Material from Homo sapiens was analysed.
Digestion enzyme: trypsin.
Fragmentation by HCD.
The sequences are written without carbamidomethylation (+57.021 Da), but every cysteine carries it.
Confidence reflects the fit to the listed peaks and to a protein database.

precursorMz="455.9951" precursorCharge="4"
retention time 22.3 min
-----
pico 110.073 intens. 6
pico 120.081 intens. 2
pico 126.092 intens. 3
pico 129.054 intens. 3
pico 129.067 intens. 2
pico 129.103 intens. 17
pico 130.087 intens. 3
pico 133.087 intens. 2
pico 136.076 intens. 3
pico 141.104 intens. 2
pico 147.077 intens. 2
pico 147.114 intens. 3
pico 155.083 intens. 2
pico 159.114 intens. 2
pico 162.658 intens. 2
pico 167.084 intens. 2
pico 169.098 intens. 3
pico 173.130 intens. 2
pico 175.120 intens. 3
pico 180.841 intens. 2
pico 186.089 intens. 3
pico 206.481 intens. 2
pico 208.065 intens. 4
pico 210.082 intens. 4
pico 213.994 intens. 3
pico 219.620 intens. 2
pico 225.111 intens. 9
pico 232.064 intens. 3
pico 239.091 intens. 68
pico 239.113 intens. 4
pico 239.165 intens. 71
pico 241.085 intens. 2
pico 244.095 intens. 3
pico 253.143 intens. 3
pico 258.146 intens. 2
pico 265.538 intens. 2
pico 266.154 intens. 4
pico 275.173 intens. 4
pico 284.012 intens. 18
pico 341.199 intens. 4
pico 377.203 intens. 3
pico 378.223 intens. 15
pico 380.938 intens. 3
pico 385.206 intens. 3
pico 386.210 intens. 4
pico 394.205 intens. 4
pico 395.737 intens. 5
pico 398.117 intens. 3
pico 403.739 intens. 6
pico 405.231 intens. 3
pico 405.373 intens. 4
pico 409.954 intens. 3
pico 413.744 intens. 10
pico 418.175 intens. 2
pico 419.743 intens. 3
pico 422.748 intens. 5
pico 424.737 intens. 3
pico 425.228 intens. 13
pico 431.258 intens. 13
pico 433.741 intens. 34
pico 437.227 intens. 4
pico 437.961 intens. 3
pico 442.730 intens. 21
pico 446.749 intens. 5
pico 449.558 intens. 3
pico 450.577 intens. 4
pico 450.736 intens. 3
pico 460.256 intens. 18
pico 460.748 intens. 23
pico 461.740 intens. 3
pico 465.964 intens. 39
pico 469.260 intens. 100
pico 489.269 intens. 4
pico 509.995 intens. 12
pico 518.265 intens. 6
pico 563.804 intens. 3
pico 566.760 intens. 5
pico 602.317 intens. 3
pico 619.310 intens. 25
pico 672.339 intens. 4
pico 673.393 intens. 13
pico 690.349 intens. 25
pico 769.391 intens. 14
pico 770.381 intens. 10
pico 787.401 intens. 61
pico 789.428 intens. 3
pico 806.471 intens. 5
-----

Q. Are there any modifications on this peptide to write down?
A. The answer is no.

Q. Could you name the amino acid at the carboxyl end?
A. Lysine [K].

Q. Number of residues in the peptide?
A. It contains 17 residues.

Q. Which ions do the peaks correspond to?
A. y(1) = 147.114; y(2) = 275.173; y(4) = 518.265; y(5) = 619.310; y(6) = 690.349; y(7) = 787.401; y(7)++ = 394.205; y(8)++ = 442.730; b(6)++ = 341.199; b(8)++ = 433.741; b(9)++ = 469.260; y(1)-H2O = 129.103; y(1)-NH3 = 130.087; y(2)-NH3 = 258.146; y(3)-H2O = 386.210; y(6)-H2O = 672.339; y(7)-H2O = 769.391; y(7)-NH3 = 770.381; b(8)-H2O++ = 424.737; b(8)-NH3++ = 425.228; b(9)-H2O++ = 460.256; b(9)-NH3++ = 460.748; PA-CO internal = 141.104; PA internal = 169.098; GQ internal = 186.089; NE internal = 244.095; PPA internal = 266.154

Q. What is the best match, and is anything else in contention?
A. RKPPAMGQAPPATNEQK
Assignment confidence: 99%
Lower-ranked matches: none in contention

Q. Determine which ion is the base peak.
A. At m/z 469.260: b(9)++, corresponding to the first 9 residues (RKPPAMGQA), charge 2+.